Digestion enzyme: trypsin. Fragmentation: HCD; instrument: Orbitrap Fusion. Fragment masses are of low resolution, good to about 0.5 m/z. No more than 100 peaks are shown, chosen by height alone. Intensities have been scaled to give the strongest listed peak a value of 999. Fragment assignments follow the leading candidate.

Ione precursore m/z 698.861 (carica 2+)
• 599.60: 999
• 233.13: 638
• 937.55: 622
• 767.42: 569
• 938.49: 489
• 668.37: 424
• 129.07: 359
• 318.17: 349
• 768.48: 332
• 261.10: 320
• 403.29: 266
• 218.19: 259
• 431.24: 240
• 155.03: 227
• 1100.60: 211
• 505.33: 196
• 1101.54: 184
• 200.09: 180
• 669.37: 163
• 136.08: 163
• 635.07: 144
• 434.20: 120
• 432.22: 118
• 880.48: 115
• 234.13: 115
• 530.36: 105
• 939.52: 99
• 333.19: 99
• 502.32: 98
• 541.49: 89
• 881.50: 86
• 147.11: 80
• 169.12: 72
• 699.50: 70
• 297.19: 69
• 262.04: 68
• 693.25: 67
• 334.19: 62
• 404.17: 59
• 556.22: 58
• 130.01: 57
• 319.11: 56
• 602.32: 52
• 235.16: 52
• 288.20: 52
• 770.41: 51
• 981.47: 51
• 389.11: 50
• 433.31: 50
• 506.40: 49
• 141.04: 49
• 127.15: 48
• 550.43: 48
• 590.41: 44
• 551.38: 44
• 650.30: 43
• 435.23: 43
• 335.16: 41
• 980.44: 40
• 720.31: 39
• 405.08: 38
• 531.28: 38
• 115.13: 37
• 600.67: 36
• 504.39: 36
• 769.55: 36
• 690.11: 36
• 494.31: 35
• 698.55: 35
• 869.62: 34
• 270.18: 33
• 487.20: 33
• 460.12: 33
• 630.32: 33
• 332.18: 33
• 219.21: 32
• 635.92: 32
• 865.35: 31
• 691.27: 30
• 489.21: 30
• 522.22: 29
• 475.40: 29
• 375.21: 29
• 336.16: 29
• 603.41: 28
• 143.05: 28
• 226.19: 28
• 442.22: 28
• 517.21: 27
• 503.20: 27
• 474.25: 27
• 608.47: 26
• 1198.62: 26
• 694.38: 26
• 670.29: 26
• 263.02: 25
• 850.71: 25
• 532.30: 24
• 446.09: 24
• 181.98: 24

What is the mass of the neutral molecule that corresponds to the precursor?
Neutral mass = 2 × (m/z − 1.00728) = 1395.707 Da.

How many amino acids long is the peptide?
Its length is 14 residues.

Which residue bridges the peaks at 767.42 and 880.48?
The interval measures 113.06 and matches leucine or isoleucine (L/I), residue mass 113.08.

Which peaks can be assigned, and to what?
147.11	y1 +K
218.19	y2 +A
333.19	y3 +D
434.20	y4 +T
505.33	y5 +A
668.37	y6 +Y
767.42	y7 +V
880.48	y8 +I
937.55	y9 +G
1100.60	y10 +Y
599.60	y11++ +P
635.07	y12++ +A
129.07	b2 +GA
200.09	b3 +A
297.19	b4 +P
517.21	b6 +YG
630.32	b7 +I
650.30	y6-H2O
442.22	b5-H2O
489.21	a6
602.32	a7
136.08	immonium Y
435.23	y4 iso1
506.40	y5 iso1
669.37	y6 iso1
768.48	y7 iso1
1101.54	y10 iso1

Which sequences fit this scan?
GAAPYGIVYATDAK, probability 99%